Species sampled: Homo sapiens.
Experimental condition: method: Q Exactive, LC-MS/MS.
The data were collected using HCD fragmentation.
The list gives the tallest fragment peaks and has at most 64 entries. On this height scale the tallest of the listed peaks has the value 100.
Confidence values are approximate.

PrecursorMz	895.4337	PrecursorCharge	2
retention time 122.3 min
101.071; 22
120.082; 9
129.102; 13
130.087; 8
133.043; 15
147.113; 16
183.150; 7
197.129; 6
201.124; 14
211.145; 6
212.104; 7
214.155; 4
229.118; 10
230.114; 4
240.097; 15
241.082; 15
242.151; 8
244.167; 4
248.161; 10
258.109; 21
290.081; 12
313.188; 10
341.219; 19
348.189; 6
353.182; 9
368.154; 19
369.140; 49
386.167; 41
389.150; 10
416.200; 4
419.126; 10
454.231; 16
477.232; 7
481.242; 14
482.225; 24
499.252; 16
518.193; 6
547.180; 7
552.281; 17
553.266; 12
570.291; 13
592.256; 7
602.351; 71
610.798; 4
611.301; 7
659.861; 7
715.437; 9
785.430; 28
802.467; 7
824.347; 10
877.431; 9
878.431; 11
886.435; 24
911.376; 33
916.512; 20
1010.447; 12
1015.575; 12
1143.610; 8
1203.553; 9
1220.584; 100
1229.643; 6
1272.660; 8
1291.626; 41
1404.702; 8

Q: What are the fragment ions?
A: 1220.584 y11, 369.140 b3-NH3, 1291.626 y12, 386.167 b3, 911.376 y8, 482.225 b4-NH3, 886.435 precursor-H2O 2+, 101.071 a1, 258.109 b2, 368.154 b3-H2O, 552.281 b5-H2O, 147.113 y1, 499.252 b4, 241.082 b2-NH3, 240.097 b2-H2O, 481.242 b4-H2O, 570.291 b5, 129.102 y1-H2O, 553.266 b5-NH3, 1010.447 y9, 824.347 y7, 313.188 int QIA, 1203.553 y11-NH3, 1404.702 y13, 242.151 int QI, 130.087 y1-NH3, 592.256 y5, 183.150 int PL-CO, 477.232 y4, 348.189 y3, 211.145 int PL, 230.114 a2, 214.155 int QI-CO, 610.798 y11 2+

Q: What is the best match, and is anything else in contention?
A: QEQIAPLVSTMDENSK
Assignment confidence: firm